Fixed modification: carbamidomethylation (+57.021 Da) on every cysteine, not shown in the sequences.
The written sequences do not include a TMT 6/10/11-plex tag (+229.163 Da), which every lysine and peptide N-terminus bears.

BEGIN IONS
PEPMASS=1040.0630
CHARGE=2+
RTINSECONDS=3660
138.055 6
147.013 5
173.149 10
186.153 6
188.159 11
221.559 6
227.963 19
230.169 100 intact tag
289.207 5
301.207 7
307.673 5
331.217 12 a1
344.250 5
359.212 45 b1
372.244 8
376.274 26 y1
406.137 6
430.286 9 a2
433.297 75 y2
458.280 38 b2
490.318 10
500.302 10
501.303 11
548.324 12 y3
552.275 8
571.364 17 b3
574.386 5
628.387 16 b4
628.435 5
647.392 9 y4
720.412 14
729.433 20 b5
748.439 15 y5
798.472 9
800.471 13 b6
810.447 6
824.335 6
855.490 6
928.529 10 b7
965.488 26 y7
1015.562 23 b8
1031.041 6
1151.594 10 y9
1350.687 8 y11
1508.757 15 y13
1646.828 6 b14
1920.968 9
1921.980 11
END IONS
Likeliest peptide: EVLGTAQSVGCTVDGK
Confidence: 99%
Modifications: only the fixed ones; Chemical formula: C82[13C]8H153N21[15N]2O30S; Intensity explained: 70%; Backbone bonds with an ion: 14 of 15; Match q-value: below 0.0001; Taxon: Drosophila melanogaster; Neutral mass: 2078.111 Da; Residues the ladder does not order: G10-C11

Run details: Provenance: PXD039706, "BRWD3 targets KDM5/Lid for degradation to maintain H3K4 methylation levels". Species of origin: Drosophila melanogaster. Sample conditions: material: embryos; time: 18-24 h after egg laying; extract: anti-HA immunoprecipitation; mixed conditions: BRWD3-HA IP and Oregon-R control IP, 3 replicates each. Proteolytic enzyme: trypsin. Setup: Orbitrap Fusion, HCD.